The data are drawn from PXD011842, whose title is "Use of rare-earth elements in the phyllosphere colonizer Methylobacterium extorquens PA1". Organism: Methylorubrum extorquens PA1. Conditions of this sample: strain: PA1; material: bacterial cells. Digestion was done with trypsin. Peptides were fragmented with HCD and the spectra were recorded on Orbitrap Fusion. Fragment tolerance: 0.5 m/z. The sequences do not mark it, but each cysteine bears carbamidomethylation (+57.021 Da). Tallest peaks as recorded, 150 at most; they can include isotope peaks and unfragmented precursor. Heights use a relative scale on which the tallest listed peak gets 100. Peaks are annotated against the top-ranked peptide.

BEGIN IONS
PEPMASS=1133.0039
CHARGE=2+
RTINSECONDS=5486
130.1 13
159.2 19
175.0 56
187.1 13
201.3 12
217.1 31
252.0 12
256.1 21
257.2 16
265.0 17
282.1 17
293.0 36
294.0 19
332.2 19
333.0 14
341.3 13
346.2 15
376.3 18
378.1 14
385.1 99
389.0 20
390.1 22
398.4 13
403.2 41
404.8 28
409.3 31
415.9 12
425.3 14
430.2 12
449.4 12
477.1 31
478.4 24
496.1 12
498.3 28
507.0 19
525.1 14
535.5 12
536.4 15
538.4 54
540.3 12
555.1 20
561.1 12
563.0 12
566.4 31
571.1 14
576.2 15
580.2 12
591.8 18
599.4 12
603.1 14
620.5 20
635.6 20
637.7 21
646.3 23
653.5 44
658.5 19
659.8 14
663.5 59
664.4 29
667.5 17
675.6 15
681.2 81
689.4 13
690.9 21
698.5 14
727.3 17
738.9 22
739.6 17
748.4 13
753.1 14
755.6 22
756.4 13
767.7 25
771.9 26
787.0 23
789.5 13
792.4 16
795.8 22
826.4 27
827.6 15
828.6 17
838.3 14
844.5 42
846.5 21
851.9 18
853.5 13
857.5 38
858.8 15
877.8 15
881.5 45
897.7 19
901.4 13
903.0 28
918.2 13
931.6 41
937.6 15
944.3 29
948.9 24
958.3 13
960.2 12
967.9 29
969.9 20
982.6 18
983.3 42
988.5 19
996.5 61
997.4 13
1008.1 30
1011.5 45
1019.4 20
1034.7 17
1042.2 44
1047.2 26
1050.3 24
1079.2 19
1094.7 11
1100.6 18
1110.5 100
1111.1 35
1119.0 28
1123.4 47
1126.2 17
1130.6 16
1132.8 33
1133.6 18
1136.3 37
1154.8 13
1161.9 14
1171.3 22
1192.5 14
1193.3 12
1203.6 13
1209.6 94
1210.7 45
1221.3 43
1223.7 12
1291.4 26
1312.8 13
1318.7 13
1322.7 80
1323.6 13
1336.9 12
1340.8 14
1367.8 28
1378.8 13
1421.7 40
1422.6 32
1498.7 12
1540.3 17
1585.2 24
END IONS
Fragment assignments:
  175.0 y1
  256.1 b2-H2O
  385.1 b3-H2O
  403.2 b3
  409.3 y3
  538.4 y4
  566.4 b4
  653.5 y5
  681.2 b5
  748.4 y6-H2O
  826.4 b6-H2O
  844.5 b6
  881.5 y7
  996.5 y8
  997.4 y8 isotope
  1110.5 y9
  1209.6 y10
  1210.7 y10 isotope
  1322.7 y11
  1323.6 y11 isotope
  1421.7 y12
  1422.6 y12 isotope
Proposed peptides: {"WSEYDYVIVNDDLDESFR": "secure"}
PTMs: none | Molecular formula: C102H141N23O36 | Theoretical neutral mass: 2263.9910 Da | Precursor mass error: +1.0 ppm | Bond coverage: 13 of 17 | From protein: Guanylate kinase (gmk, A0A1S1P5K1) | Position in protein: 172-189 | Taxon: Methylorubrum extorquens | Order not shown by the fragments: W1-E3, D12-L13, S16-F17